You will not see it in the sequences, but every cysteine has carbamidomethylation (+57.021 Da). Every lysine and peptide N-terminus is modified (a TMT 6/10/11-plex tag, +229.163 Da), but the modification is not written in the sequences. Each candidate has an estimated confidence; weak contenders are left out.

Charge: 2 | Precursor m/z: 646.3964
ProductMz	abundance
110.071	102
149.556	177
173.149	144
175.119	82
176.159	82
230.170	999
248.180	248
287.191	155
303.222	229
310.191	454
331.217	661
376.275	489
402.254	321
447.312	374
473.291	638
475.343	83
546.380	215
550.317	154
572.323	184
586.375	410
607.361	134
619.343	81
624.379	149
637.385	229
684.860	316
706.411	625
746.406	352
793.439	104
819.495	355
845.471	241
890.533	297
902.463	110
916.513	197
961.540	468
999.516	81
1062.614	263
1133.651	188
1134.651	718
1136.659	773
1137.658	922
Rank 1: TAAICVAK
P(correct): 0.90
Could also be: nothing close
Mods: only the fixed ones
Molecular formula: C51[13C]8H104N12[15N]2O15S
Intensity explained: 52%
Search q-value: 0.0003
Protein: AP complex subunit beta (CTHT_0019150, G0S302)
Observed mass: 1290.778 Da
Peaks accounted for: 376.275 is y1; 447.312 is y2; 546.380 is y3; 706.411 is y4; 819.495 is y5; 890.533 is y6; 331.217 is b1; 402.254 is b2; 473.291 is b3; 586.375 is b4; 746.406 is b5; 845.471 is b6; 916.513 is b7; 303.222 is a1; 637.385 is parent-H2O^2; 230.170 is whole tag

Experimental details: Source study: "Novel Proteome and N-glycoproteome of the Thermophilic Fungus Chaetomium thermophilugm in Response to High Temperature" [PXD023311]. Species sampled: Thermochaetoides thermophila. Proteolysis was carried out with trypsin. The instrument in this experiment was Q Exactive Plus; ions were fragmented by HCD.